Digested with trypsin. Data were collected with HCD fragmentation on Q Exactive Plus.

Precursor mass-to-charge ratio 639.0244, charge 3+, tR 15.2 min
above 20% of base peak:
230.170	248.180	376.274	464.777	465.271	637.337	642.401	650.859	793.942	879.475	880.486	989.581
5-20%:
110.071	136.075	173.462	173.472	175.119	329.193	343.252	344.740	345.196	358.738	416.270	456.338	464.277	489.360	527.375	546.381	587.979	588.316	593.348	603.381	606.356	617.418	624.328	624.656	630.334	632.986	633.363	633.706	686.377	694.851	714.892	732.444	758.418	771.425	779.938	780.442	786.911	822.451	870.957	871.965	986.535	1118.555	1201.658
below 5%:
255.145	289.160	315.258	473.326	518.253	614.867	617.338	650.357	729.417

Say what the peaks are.
y9(2+) 637.337 | whole tag 230.170 | b4 642.401 | y6(2+) 465.271 | b10(2+) 793.942 | y3 329.193 | b1 343.252 | y1 175.119 | y12(2+) 786.911 | b7 986.535 | y10(2+) 694.851 | b3 527.375 | b2 456.338 | b11(2+) 822.451 | a1 315.258 | y2-NH3 255.145 | b9(2+) 729.417

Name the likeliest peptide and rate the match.
(+229.16)-LLAN(+0.98)TQDK(+229.16)NEGPR (0.99)

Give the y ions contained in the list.
y1, y3, y6, y9, y10 and y12.